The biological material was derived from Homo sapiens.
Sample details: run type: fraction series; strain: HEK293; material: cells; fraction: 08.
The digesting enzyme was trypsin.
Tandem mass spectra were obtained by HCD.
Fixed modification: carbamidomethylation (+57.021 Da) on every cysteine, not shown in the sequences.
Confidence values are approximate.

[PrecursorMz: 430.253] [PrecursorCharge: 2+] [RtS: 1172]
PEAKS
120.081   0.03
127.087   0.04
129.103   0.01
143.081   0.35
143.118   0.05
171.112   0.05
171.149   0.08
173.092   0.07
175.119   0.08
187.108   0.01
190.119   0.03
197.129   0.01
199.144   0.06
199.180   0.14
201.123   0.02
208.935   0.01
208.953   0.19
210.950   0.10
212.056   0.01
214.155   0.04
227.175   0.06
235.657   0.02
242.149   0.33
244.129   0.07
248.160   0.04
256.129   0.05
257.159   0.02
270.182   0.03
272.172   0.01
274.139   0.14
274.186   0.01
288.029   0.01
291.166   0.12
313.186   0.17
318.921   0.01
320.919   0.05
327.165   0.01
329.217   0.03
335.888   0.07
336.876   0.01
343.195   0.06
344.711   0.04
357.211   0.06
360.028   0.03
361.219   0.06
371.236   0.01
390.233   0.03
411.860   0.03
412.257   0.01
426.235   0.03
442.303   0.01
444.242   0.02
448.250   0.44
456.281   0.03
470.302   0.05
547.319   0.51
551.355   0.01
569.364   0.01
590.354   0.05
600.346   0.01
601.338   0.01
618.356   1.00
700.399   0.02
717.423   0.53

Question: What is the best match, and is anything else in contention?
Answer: [Carbamyl]-VVAVSSVR
How sure: confident, 99%

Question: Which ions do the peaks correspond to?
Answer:
618.356	y6
717.423	y7
547.319	y5
448.250	y4
143.081	b1
242.149	b2
313.186	b3
274.139	int VSS
175.119	y1
361.219	y3
357.211	int VAVS
171.112	int VA
256.129	int VSS-18
143.118	int VA-28
214.155	a2
270.182	int VAV
257.159	y2-17
700.399	y7-17
600.346	y6-18
187.108	int VS
412.257	b4
274.186	y2